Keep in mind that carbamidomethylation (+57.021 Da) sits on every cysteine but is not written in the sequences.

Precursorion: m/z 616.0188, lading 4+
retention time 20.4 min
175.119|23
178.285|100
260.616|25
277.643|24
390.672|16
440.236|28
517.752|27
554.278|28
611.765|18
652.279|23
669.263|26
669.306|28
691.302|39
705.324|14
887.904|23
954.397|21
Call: M(ox)ELHCPQCQHVLDQDNGHAR
Confidence: very likely, 90%
Precursor error: -0.8 ppm | Matched intensity: 64% | Protein match: Uncharacterized protein YfgJ (yfgJ, P76575) | Residues: 1-20
Marked peaks: 175.119 = y1; 440.236 = y4; 554.278 = y5; 277.643 = y5++; 669.306 = y6; 887.904 = y15++; 691.302 = y17+++; 669.263 = b10++; 954.397 = b15++; 652.279 = y6-NH3; 390.672 = y7-NH3++; 611.765 = parent-NH3++++

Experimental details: Source species: Escherichia coli. Anti-FLAG pulldown with TEV elution; sulfo-SDA crosslinking (50-1000 µM) with UV stimulation at 365 nm; LysC/trypsin digestion; Superdex peptide SEC fractionation; nanoLC on 50 cm EASY-Spray C18; Orbitrap Fusion Lumos DDA with HCD; xiSEARCH. Sample conditions: run type: fraction series; strain: K12; material: affinity pull-down eluate from cell lysate; genotype: SPA-tagged yacL; treatment: anti-FLAG pull-down, bait YacL; extract: sulfo-SDA crosslinked tryptic peptides, peptide size exclusion fraction; fraction: SEC fraction 09. The enzyme used for digestion was trypsin. Run on Orbitrap Fusion Lumos.